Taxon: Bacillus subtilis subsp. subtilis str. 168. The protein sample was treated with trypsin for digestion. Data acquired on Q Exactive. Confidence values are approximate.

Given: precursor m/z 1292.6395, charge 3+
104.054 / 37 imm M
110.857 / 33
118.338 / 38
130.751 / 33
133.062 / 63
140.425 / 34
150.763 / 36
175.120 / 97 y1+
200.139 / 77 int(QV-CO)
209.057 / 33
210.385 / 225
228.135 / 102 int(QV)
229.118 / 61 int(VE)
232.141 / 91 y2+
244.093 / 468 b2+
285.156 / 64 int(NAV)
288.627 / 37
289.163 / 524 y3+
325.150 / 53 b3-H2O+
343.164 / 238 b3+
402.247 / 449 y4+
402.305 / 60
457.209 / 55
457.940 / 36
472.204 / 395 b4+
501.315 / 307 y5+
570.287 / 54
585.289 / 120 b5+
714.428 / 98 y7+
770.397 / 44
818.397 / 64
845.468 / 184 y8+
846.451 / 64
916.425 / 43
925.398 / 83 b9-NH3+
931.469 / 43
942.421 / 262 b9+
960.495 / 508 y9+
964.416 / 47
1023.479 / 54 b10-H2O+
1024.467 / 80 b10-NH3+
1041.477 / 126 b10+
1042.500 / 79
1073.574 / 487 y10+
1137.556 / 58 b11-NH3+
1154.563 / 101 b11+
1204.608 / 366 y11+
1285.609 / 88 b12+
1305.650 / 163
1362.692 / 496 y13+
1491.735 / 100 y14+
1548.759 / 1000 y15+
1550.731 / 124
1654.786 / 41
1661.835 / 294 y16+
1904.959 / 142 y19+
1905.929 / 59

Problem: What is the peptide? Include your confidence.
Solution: DQVEIGDNAVIMMGASINIGSVIGEGTMIDMNVVLGGR
Certainty: confident

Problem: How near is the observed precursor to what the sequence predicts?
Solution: theoretical_mz=1292.6385; error=+0.8 ppm.

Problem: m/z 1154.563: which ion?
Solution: m/z 1154.563 = b11+; the first 11 residues (DQVEIGDNAVI), charge 1+.

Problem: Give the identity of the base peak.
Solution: The ion y15+ gives the peak at m/z 1548.759; it corresponds to the last 15 residues (GEGTMIDMNVVLGGR), charge 1+.

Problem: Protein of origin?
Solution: 2,3,4,5-tetrahydropyridine-2,6-dicarboxylate N-acetyltransferase (dapH, O34981), residues 102 to 139.